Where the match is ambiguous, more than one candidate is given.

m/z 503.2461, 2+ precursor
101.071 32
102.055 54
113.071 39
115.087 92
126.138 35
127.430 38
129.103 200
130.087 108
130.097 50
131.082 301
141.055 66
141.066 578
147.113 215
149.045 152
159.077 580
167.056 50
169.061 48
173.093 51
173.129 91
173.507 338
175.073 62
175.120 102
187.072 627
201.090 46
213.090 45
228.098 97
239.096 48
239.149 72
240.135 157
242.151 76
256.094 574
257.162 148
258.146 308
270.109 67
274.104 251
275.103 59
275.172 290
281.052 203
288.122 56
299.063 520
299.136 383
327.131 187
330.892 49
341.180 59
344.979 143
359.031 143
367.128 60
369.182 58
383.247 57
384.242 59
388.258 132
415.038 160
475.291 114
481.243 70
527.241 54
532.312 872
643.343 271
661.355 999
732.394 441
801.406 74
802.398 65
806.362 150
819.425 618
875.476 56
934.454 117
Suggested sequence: ADSAEGSLQK
Confidence: confident
Modified residues: none | Molecular formula: C40H68N12O18 | Matched intensity: 62% | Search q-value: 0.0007 | Neutral mass: 1004.478 Da | Order taken from the database: none
Ion assignments:
mz,ion
147.113,y1
275.172,y2
388.258,y3
475.291,y4
532.312,y5
661.355,y6
732.394,y7
819.425,y8
934.454,y9
187.072,b2
274.104,b3
129.103,y1-18
130.087,y1-17
257.162,y2-18
258.146,y2-17
643.343,y6-18
801.406,y8-18
802.398,y8-17
169.061,b2-18
256.094,b3-18
327.131,b4-18
159.077,a2
173.093,AE-28 internal
201.090,AE internal
242.151,LQ internal
270.109,SAE-18 internal
288.122,SAE internal
101.071,imm(Q)
102.055,imm(E)

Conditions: Sample from Mytilus edulis. The protease here was trypsin. Spectra were acquired on Orbitrap Fusion.